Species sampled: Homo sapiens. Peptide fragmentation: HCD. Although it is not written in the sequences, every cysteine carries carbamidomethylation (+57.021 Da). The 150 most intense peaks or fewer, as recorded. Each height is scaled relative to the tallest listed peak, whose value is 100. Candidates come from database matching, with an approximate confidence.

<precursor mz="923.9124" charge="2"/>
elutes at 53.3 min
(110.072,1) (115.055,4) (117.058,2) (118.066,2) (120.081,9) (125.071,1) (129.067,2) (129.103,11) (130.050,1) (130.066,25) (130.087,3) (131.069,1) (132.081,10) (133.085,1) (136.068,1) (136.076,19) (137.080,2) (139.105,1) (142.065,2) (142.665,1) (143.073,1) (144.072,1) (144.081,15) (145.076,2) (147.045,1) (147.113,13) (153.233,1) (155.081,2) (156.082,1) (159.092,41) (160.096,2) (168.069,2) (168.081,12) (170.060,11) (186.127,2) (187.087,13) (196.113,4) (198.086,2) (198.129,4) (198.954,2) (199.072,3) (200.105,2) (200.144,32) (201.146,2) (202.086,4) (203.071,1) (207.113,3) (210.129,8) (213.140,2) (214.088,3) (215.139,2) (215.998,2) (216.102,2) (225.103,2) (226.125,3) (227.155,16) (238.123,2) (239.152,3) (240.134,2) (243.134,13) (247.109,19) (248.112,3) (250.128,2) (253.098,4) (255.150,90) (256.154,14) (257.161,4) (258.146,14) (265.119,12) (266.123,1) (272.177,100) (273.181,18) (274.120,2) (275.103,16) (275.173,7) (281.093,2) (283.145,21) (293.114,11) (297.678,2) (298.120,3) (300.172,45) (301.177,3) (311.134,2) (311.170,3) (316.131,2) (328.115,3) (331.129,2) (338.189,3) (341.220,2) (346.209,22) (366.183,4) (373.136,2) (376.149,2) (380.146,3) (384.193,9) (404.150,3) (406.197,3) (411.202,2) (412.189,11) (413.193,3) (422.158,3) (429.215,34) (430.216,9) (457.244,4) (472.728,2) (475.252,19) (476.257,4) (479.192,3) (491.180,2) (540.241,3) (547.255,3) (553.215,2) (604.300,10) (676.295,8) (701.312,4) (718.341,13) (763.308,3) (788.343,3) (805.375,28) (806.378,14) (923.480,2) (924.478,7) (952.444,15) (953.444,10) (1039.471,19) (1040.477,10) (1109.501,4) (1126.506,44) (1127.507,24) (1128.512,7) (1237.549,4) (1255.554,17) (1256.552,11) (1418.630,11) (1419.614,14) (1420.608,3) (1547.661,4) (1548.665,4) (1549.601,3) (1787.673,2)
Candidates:
1. WLEYESSFSNEEAQK: high, 99%
Modifications: none | Precursor mass error: +2.4 ppm | Matched intensity: 59% | Cleavages seen: 13 of 14 | Source protein: Peptidyl-prolyl cis-trans isomerase FKBP4 (FKBP4, Q02790) | Residues: 299-313 | Organism: Homo sapiens | Precursor neutral mass: 1845.810 Da
Peak identities: 120.081 -> immonium F | 129.103 -> y1-H2O | 130.087 -> y1-NH3 | 136.076 -> immonium Y | 137.080 -> immonium Y iso1 | 147.113 -> y1 | 159.092 -> immonium W | 160.096 -> immonium W iso1 | 200.105 -> internal-AQ | 202.086 -> internal-SN | 215.139 -> internal-LE-CO | 243.134 -> internal-LE | 257.161 -> y2-H2O | 258.146 -> y2-NH3 | 265.119 -> internal-EY-CO | 266.123 -> internal-EY-CO iso1 | 272.177 -> a2 | 273.181 -> a2 iso1 | 275.103 -> internal-EY-H2O | 275.173 -> y2 | 293.114 -> internal-EY | 300.172 -> b2 | 301.177 -> b2 iso1 | 331.129 -> internal-SNE | 346.209 -> y3 | 373.136 -> internal-NEE | 380.146 -> internal-YES | 404.150 -> internal-EYE-H2O | 406.197 -> internal-LEY | 411.202 -> b3-H2O | 422.158 -> internal-EYE | 429.215 -> b3 | 430.216 -> b3 iso1 | 457.244 -> y4-H2O | 475.252 -> y4 | 476.257 -> y4 iso1 | 604.300 -> y5 | 701.312 -> y6-NH3 | 718.341 -> y6 | 788.343 -> y7-NH3 | 805.375 -> y7 | 806.378 -> y7 iso1 | 952.444 -> y8 | 953.444 -> y8 iso1 | 1039.471 -> y9 | 1040.477 -> y9 iso1 | 1126.506 -> y10 | 1127.507 -> y10 iso1 | 1128.512 -> y10 iso2 | 1237.549 -> y11-H2O | 1255.554 -> y11 | 1256.552 -> y11 iso1 | 1418.630 -> y12 | 1547.661 -> y13 | 1548.665 -> y13 iso1